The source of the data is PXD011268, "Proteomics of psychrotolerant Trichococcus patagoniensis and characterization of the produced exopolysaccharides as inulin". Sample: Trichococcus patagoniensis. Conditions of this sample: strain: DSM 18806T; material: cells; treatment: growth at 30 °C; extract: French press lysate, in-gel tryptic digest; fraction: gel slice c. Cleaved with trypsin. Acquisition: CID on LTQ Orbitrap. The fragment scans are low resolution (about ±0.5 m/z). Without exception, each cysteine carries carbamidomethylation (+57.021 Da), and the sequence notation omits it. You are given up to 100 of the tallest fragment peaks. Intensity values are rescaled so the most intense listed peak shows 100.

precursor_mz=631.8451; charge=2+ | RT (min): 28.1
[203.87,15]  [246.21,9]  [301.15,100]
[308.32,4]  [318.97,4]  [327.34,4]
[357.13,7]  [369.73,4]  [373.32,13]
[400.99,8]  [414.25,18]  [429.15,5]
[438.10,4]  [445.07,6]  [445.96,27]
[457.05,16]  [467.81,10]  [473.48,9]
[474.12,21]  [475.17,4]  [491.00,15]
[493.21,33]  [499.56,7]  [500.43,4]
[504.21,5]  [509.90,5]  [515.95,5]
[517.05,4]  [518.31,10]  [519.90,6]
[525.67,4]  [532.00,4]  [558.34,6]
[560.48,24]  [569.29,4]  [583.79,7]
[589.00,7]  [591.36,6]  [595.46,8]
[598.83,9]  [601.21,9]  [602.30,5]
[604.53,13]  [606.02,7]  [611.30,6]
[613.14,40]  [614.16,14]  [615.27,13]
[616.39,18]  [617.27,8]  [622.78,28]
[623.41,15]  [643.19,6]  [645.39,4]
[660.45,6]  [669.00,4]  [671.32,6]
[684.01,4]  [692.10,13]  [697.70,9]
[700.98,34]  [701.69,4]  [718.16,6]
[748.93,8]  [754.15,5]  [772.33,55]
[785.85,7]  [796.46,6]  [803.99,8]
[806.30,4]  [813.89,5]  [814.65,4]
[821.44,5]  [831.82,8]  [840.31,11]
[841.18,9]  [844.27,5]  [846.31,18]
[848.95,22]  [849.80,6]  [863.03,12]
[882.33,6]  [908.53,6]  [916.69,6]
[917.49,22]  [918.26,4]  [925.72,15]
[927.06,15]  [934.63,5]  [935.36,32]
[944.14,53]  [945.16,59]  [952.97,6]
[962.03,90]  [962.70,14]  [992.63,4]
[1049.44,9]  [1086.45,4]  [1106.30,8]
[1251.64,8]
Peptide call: VGGNYASSLLPGK
Conf.: 99%
Mods: none
Theoretical neutral mass: 1261.6667 Da
Mass error: +7.1 ppm
Bonds covered: 8 of 12
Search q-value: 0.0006
Protein match: Branched-chain-amino-acid aminotransferase (C8U37_1301, A0A2T5I8S7)
Position in protein: 194-206
Residues whose order the peaks leave open: V1-G2, S7-L9, G12-K13
Peaks accounted for:
203.87 y2
301.15 y3
414.25 y4
700.98 y7
772.33 y8
935.36 y9
1049.44 y10
1106.30 y11
491.00 b5
962.03 b10
754.15 y8-18
474.12 b5-17
718.16 b8-18
944.14 b10-18
945.16 b10-17
622.78 precursor-18(2+)
475.17 b5-17 13C